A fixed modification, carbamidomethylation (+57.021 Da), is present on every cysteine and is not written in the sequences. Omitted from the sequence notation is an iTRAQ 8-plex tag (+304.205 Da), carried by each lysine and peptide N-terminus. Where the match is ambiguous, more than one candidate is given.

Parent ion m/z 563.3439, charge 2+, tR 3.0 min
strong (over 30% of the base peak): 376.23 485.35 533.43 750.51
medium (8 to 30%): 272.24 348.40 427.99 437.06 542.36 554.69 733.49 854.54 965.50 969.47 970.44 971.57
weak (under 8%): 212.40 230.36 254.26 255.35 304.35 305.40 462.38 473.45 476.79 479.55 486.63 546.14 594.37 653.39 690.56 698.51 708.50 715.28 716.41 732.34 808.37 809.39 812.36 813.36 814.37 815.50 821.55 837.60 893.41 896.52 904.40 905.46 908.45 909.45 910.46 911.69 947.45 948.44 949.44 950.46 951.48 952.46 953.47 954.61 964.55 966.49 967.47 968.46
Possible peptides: {"APPQRPR": "95%"}
Mods: only the fixed ones | Mass error: +1.0 ppm | Share of listed intensity explained: 45% | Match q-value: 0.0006 | Observed mass: 1124.673 Da | Residues whose order the peaks leave open: P3-Q4
Peak assignments: y2+ (272.24), a1+ (348.40), b1+ (376.23), b5++ or y3+ (427.99), a3+ (542.36), prec-H2O++ (554.69), y5+ (653.39), b4+ (698.51), y6-NH3+ (733.49), y6+ (750.51), b5-NH3+ (837.60), b5+ (854.54), b6+ (951.48)

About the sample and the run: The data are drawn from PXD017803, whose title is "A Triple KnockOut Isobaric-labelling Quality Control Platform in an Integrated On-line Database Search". In terms of species, the sample is from Saccharomyces cerevisiae. Protease used: trypsin. Fragmentation: CID. Fragment masses are of low resolution, good to about 0.5 m/z.